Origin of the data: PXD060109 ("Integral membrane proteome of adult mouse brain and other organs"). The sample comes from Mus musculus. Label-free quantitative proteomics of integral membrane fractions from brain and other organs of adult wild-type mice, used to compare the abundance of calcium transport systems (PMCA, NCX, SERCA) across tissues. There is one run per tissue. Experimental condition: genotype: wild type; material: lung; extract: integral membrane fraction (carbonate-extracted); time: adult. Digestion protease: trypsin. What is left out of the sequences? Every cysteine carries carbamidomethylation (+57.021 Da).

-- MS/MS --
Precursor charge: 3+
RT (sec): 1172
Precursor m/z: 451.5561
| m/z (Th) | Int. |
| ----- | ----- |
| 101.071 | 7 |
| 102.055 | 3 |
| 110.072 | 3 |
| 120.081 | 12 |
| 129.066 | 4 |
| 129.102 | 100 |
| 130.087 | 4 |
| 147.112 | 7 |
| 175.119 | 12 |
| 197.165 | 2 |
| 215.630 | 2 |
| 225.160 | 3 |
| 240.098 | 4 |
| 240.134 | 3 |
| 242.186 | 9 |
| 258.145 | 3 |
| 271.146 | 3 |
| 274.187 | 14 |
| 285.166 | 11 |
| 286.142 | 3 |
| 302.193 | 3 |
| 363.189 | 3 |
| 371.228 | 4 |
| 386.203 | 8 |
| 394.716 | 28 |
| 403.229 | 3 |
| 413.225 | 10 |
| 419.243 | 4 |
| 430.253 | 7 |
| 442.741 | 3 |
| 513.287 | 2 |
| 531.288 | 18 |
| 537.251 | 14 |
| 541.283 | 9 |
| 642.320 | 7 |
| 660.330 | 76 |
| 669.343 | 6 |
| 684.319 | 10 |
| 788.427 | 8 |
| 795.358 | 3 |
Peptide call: RQQQQFSSSEK (0.99)
Formula: C55H89N19O21 | Theoretical neutral mass: 1351.6480 Da | Matched intensity: 48% | Bonds covered: 7 of 10 | Protein: Trimeric intracellular cation channel type B (Tmem38b, Q9DAV9) | Taxon: Mus musculus
Annotated peaks: imm Q 101.071, imm E 102.055, imm F 120.081, y1-H2O+ 129.102, y1-NH3+ 130.087, y1+ 147.112, y2-H2O+ 258.145, b4++ 271.146, b2+ 285.166, y3+ 363.189, b3+ 413.225, a4+ 513.287, y5+ 537.251, b4+ 541.283, b5+ 669.343, y6+ 684.319, y7-NH3+ 795.358